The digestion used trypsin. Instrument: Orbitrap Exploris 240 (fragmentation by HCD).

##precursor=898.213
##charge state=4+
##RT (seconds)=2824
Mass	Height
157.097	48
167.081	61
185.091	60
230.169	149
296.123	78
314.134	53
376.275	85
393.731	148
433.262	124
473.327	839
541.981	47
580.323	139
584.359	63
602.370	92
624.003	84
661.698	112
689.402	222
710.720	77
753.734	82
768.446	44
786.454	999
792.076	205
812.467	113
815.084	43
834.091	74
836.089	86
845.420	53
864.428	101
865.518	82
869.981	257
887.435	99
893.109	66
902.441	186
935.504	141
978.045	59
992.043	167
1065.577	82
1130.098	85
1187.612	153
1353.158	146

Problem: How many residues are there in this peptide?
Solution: Residues: 23.

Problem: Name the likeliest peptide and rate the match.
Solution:
  (tmt)-YK(tmt)DSAQK(tmt)DDMIFEDC(cam)GNVPSEPK(tmt) (almost certain)

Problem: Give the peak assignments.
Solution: int. PS-CO 157.10 | int. PS-H2O 167.08 | int. PS 185.09 | whole tag 230.17 | int. PSE-H2O 296.12 | int. PSE 314.13 | y1 376.28 | y5^2 393.73 | b3^2 433.26 | y2 473.33 | b8^3 541.98 | b9^3 580.32 | y3-H2O 584.36 | y3 602.37 | b10^3 624.00 | b11^3 661.70 | y4 689.40 | b12^3 710.72 | b13^3 753.73 | y5-H2O 768.45 | y5 786.45 | b14^3 792.08 | b8^2 812.47 | b15^3 845.42 | b16^3 864.43 | b3 865.52 | b9^2 869.98 | b17^3 902.44 | b10^2 935.50 | b11^2 992.04 | b12^2 1065.58 | b13^2 1130.10 | b14^2 1187.61 | b17^2 1353.16